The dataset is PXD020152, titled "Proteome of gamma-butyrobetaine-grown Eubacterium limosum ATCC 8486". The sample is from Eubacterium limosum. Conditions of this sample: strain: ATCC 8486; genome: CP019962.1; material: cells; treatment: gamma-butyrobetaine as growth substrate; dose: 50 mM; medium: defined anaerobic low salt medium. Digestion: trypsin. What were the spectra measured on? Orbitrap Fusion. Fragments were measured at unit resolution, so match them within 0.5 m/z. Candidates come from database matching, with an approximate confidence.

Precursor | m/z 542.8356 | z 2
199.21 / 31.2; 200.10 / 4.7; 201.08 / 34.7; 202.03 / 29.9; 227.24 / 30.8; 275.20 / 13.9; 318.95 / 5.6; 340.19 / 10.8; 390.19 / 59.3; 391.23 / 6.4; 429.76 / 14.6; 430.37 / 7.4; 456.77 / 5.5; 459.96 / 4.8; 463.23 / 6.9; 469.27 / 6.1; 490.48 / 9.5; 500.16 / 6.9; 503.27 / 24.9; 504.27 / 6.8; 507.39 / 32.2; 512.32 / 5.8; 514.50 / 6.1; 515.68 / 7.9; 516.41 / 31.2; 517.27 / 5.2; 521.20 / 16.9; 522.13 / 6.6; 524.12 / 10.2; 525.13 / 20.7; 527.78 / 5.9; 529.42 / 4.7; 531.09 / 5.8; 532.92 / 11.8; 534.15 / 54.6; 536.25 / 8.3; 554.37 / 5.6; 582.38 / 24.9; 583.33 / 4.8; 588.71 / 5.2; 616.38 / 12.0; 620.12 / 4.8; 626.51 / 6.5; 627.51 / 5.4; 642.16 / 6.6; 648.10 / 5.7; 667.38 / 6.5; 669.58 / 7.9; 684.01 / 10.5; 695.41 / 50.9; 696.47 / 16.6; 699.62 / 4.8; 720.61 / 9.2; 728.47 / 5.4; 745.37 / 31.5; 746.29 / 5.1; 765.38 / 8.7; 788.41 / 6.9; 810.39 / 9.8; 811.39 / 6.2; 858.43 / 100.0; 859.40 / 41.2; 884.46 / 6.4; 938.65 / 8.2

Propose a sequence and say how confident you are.
LIIELLDQK [very high, 99%]

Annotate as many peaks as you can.
199.21 [a2+], 227.24 [b2+], 275.20 [y2+], 340.19 [b3+], 390.19 [y3+], 391.23 [y3+ M+1], 429.76 [y7++], 469.27 [b4+], 503.27 [y4+], 504.27 [y4+ M+1], 534.15 [parent-H2O++], 554.37 [a5+], 582.38 [b5+], 583.33 [b5+ M+1], 616.38 [y5+], 695.41 [b6+], 696.47 [b6+ M+1], 728.47 [y6-NH3+], 745.37 [y6+], 746.29 [y6+ M+1], 810.39 [b7+], 811.39 [b7+ M+1], 858.43 [y7+], 859.40 [y7+ M+1], 938.65 [b8+]

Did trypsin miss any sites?
Zero.

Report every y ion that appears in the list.
y2, y3, y4, y5, y6 and y7.